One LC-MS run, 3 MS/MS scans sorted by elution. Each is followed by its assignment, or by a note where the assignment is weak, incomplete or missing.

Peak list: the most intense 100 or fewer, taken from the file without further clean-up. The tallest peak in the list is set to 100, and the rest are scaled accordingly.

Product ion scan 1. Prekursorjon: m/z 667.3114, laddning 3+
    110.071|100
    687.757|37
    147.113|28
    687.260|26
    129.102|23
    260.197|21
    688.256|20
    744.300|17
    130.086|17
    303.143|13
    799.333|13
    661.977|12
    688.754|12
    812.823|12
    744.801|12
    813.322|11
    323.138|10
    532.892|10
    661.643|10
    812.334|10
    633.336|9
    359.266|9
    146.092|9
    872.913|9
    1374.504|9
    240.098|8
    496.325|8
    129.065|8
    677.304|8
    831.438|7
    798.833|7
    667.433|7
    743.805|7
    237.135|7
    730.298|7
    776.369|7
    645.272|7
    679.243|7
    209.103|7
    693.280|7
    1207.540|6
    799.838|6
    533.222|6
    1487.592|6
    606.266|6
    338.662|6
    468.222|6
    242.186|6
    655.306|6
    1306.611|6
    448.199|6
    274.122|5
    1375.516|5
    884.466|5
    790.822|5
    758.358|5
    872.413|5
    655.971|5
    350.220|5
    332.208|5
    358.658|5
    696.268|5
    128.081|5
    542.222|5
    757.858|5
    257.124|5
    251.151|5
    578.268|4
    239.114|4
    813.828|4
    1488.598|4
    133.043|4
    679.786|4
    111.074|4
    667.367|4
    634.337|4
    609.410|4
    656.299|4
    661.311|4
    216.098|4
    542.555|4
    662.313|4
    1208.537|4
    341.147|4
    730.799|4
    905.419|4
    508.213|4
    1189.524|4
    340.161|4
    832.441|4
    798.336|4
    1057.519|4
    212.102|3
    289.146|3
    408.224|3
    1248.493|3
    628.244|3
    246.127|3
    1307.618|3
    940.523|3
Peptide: QQTQHAVEGDC(cam)DIHVLK with a sodium ion in place of a proton (+21.982 Da); the site is not settled (fairly confident)
Fragment assignments: [(110.071, "immonium H"), (687.757, "b12-NH3++"), (147.113, "y1+"), (687.260, "b12-H2O++"), (129.102, "y1-H2O+"), (260.197, "y2+"), (688.256, "b12-NH3++ iso1"), (744.300, "b13-NH3++"), (130.086, "y1-NH3+"), (303.143, "b5-H2O++"), (661.977, "prec-NH3+++ iso1"), (688.754, "b12-NH3++ iso2"), (812.823, "b14-NH3++"), (744.801, "b13-NH3++ iso1"), (813.322, "b14-NH3++ iso1"), (661.643, "prec-NH3+++"), (812.334, "b14-H2O++"), (359.266, "y3+"), (872.913, "y15++ iso1"), (1374.504, "b12-NH3+"), (240.098, "b2-NH3+"), (496.325, "y4+"), (677.304, "b6-NH3+"), (743.805, "b13-H2O++"), (237.135, "HV internal"), (776.369, "b7-NH3+"), (209.103, "HA internal"), (1207.540, "y10+"), (1487.592, "b13-NH3+"), (606.266, "b5-NH3+"), (338.662, "b6-H2O++"), (468.222, "b4-H2O+"), (242.186, "y2-H2O+"), (1306.611, "y11+"), (1375.516, "b12-NH3+ iso1"), (884.466, "y7+"), (758.358, "y13++ iso1"), (872.413, "y15++"), (350.220, "IHV internal"), (696.268, "b12++"), (757.858, "y13++"), (257.124, "b2+"), (251.151, "IH internal"), (239.114, "b2-H2O+"), (813.828, "b14-NH3++ iso2"), (1488.598, "b13-NH3+ iso1"), (133.043, "immonium C(cam)"), (111.074, "immonium H iso1"), (609.410, "y5+"), (661.311, "prec-H2O+++"), (662.313, "prec-NH3+++ iso2"), (1208.537, "y10+ iso1"), (341.147, "b3-NH3+"), (905.419, "b8-NH3+"), (1189.524, "y10-H2O+"), (340.161, "b3-H2O+"), (1307.618, "y11+ iso1")]

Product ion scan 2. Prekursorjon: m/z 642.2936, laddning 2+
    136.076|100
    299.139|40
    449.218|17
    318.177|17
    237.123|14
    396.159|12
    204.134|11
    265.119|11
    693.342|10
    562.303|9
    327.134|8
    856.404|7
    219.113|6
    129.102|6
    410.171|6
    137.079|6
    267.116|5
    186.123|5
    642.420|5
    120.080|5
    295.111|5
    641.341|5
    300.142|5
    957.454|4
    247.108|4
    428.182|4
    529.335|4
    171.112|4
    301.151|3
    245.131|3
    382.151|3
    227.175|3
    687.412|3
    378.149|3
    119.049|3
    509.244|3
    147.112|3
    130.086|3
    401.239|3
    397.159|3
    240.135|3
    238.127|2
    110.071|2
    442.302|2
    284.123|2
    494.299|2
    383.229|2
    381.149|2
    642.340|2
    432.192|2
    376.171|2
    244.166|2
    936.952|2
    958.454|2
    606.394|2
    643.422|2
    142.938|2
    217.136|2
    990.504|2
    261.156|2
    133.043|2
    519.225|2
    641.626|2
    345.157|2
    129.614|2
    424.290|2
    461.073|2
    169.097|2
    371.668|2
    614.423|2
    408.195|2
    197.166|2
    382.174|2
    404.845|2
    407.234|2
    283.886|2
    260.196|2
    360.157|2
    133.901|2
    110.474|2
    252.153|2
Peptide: YYTYMIMNK(cam) (tentative); else YYTYMIM(cam)NK (doubtful)
Fragment assignments, taking the likeliest candidate: [(136.076, "immonium Y"), (299.139, "a2+"), (449.218, "y3+"), (318.177, "y2+"), (237.123, "YT-CO internal"), (396.159, "TYM internal"), (204.134, "y1+"), (265.119, "YT internal"), (693.342, "y5+"), (562.303, "y4+"), (327.134, "b2+"), (856.404, "y6+"), (410.171, "b3-H2O+"), (137.079, "immonium Y iso1"), (267.116, "YM-CO internal"), (186.123, "y1-H2O+"), (295.111, "YM internal"), (300.142, "a2+ iso1"), (957.454, "y7+"), (247.108, "YT-H2O internal"), (428.182, "b3+"), (301.151, "y2-NH3+"), (245.131, "MI internal"), (378.149, "TYM-H2O internal"), (509.244, "TYMI internal"), (397.159, "TYM internal iso1"), (238.127, "YT-CO internal iso1"), (432.192, "y3-NH3+"), (376.171, "MIM internal"), (958.454, "y7+ iso1"), (217.136, "MI-CO internal"), (408.195, "YMI internal")]

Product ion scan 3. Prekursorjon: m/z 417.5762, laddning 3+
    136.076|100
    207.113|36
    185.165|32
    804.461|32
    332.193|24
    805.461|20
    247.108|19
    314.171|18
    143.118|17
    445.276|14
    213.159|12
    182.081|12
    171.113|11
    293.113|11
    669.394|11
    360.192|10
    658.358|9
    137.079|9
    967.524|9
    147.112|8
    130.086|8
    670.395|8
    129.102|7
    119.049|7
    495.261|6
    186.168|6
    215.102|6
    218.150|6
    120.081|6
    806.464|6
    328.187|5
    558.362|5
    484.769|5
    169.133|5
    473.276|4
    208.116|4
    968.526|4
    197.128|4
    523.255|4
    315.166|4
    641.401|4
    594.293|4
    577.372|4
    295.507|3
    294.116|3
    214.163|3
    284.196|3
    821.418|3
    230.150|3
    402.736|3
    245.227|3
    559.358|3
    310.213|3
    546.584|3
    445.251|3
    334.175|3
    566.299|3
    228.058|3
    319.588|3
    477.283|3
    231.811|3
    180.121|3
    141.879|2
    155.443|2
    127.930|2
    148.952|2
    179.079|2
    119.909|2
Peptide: LVAYYT(-h2o)LINAK (fairly confident)
Bond coverage: 9 of 10 | Residues the ladder does not order: L1-V2
Fragment assignments: [(136.076, "immonium Y"), (185.165, "a2+"), (804.461, "y7+"), (332.193, "y3+"), (805.461, "y7+ iso1"), (247.108, "YT(-h2o) internal"), (143.118, "VA-CO internal"), (445.276, "y4+"), (213.159, "b2+"), (171.113, "VA internal"), (360.192, "YT(-h2o)L internal"), (137.079, "immonium Y iso1"), (967.524, "y8+"), (147.112, "y1+"), (130.086, "y1-NH3+"), (129.102, "y1-H2O+"), (186.168, "a2+ iso1"), (218.150, "y2+"), (806.464, "y7+ iso2"), (558.362, "y5+"), (169.133, "T(-h2o)L-CO internal"), (473.276, "YT(-h2o)LI internal"), (968.526, "y8+ iso1"), (197.128, "T(-h2o)L internal"), (523.255, "YYT(-h2o)L internal"), (315.166, "y3-NH3+"), (641.401, "y6+"), (214.163, "b2+ iso1"), (284.196, "b3+"), (402.736, "y7++"), (310.213, "T(-h2o)LI internal"), (334.175, "VAY internal")]

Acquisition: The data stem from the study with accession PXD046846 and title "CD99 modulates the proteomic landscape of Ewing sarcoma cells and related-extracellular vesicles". The specimen is from Homo sapiens. Vesicles precipitated from 24 h conditioned medium (vesicle-depleted serum) with ExoQuick-TC, desalted, RIPA lysis, acetone precipitation, reduction/alkylation, trypsin digestion; C18 UHPLC, Q Exactive Plus, positive mode, data-dependent top 10 HCD, label-free MaxQuant quantification. Sample conditions: strain: TC-71; material: extracellular vesicles from cell culture medium; health: Ewing sarcoma; medium: IMDM with 10% vesicle-depleted fetal bovine serum; time: 24 h conditioning; extract: RIPA lysate, tryptic digest. Protease used: trypsin.